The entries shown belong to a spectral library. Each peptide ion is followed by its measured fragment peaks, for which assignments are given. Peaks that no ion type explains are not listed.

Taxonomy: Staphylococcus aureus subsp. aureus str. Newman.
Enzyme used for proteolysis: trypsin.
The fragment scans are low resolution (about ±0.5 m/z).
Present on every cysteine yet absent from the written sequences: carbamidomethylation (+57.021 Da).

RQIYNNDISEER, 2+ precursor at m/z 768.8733
286.18 = 4 = y2-18
304.12 = 29 = y2
398.29 = 4 = b3
503.33 = 3 = y4-17
520.38 = 4 = y4
561.44 = 6 = b4
615.32 = 5 = y5-18
616.38 = 5 = y5-17
633.36 = 100 = y5
634.35 = 53 = y5 isotope
862.46 = 3 = y7
887.49 = 21 = b7-17
904.49 = 91 = b7
959.50 = 4 = y8-17
1000.56 = 4 = b8-17
1017.67 = 10 = b8
1087.67 = 4 = b9-17
1104.70 = 6 = b9
1139.57 = 4 = y9
1216.71 = 7 = b10-17
1233.67 = 34 = b10
1234.65 = 41 = y10-18
1235.74 = 15 = y10-18 isotope
1252.78 = 5 = y10
1362.74 = 15 = b11
1363.74 = 24 = y11-17
1364.83 = 16 = y11-17 isotope
1380.75 = 10 = y11
Est. probability: 99%